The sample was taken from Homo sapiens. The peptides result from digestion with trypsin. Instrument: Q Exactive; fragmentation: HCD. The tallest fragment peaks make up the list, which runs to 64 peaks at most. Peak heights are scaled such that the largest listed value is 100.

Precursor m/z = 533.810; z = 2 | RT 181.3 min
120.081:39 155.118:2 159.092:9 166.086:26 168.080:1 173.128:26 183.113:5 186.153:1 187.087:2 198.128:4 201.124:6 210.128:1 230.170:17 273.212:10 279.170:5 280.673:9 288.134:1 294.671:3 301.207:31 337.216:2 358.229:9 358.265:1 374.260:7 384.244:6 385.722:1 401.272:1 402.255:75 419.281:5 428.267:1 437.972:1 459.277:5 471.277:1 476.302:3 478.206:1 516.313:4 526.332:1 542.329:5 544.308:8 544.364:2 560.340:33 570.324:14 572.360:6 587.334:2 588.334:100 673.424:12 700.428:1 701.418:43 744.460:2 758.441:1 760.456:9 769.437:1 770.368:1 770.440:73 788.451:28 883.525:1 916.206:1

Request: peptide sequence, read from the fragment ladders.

The precursor is at m/z 533.810, its charge is 2+, and its neutral mass is 1065.605 Da.

b ladder from the N-terminus, baseline proton = 1.007:
b1 301.207: +300.200 = A with the terminal +229.16
b2 402.255: +101.048 = T
b3 588.334: +186.079 = W
b4 701.418: +113.084 = L/I
b5 788.451: +87.033 = S
Interval from the last b ion to the full peptide (MH+ less H2O): 260.15 = possibly F + L/I

Putting the steps together: (+229.16)-ATWLS(260.15 Da). This is not a full sequence. L stands for leucine or isoleucine, which have the same mass.

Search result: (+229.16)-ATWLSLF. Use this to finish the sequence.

260.15: LF, 260.152 by calculation
Total: 1065.606 Da calculated, 1065.605 Da from the precursor.

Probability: 99%
Fragment matches: 120.08 = F immonium, 159.09 = W immonium, 166.09 = y1, 173.13 = int LS-28, 183.11 = int LS-18, 201.12 = int LS, 230.17 = cleaved tag, 273.21 = a1, 279.17 = y2, 288.13 = int TW, 301.21 = b1, 374.26 = a2, 384.24 = b2-18, 402.26 = b2, 560.34 = a3, 570.32 = b3-18, 588.33 = b3, 673.42 = a4, 701.42 = b4, 760.46 = a5, 770.44 = b5-18, 788.45 = b5, 883.53 = b6-18